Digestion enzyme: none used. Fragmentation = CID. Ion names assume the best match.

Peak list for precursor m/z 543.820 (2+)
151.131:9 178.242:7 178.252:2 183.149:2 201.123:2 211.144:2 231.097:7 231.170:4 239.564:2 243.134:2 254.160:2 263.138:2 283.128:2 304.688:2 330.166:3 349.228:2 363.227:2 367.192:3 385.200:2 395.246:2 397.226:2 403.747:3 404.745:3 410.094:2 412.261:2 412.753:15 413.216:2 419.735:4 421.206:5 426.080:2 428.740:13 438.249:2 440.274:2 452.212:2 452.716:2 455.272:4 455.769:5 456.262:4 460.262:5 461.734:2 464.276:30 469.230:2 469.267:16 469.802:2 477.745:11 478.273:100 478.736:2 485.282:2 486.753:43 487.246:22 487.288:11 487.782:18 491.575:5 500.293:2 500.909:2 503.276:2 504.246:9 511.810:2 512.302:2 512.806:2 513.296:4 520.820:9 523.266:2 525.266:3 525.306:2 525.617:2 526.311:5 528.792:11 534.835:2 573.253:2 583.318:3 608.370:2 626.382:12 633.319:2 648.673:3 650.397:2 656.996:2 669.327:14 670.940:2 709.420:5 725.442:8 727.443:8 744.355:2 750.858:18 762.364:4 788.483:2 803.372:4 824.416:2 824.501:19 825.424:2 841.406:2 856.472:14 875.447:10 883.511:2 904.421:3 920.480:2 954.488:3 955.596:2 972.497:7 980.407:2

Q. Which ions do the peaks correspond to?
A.
231.170 → y2 +VL
955.596 → y8
385.200 → b3 +MPR
513.296 → b4 +K
626.382 → b5 +I
856.472 → b7 +TE
428.740 → b7²⁺
478.273 → b8²⁺ +V
367.192 → b3-H2O
608.370 → b5-H2O
304.688 → b5-H2O²⁺
709.420 → b6-H2O
419.735 → b7-H2O²⁺
469.267 → b8-H2O²⁺
330.166 → int. TEV

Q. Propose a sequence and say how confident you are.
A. MPRKITEVL (high)

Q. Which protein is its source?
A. GTP-binding protein 2 (GTPBP2, Q9BX10), residues 152 to 160.

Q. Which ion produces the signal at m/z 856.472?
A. m/z 856.472 represents b7, namely the first 7 residues (MPRKITE), charge 1+.

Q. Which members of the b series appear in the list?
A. b3, b4, b5, b7 and b8.